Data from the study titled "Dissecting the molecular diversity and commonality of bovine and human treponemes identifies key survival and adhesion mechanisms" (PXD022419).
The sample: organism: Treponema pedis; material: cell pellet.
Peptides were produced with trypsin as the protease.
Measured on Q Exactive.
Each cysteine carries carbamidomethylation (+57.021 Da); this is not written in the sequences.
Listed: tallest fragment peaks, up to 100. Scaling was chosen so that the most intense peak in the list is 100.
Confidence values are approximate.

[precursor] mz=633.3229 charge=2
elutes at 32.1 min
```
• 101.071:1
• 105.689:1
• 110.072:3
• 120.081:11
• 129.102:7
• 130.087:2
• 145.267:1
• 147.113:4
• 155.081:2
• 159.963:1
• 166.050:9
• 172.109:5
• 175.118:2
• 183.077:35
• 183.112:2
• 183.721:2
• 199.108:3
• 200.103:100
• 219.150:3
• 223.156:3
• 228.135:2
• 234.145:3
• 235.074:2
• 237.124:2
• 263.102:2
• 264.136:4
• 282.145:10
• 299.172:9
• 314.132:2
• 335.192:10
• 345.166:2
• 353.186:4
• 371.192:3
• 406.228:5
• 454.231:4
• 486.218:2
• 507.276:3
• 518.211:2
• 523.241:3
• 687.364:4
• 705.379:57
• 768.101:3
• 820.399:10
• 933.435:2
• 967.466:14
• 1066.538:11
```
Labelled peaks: 101.071 is immonium Q | 120.081 is immonium F | 129.102 is y1-18 | 130.087 is y1-17 | 147.113 is y1 | 172.109 is a2 | 183.077 is b2-17 | 199.108 is int PT | 200.103 is b2 | 228.135 is int QV | 234.145 is y2 | 263.102 is int FD | 282.145 is b3-17 | 299.172 is b3 | 314.132 is int DPT | 335.192 is y3 | 353.186 is y7^2+ | 371.192 is int PTTA | 406.228 is y4 | 507.276 is y5 | 687.364 is y7-18 | 705.379 is y7 | 820.399 is y8 | 967.466 is y9 | 1066.538 is y10
First choice: AQVFDPTTATSK
Confidence: very strong
Also possible: none found
Molecular formula: C55H88N14O20 | Calculated mass: 1264.6299 Da | Precursor error: +1.0 ppm | Matched intensity: 85% | Bonds covered: 9 of 11 | Protein match: Transcription elongation factor GreA (greA, S5ZYJ4) | Position in protein: 803-814 | Neutral mass: 1264.631 Da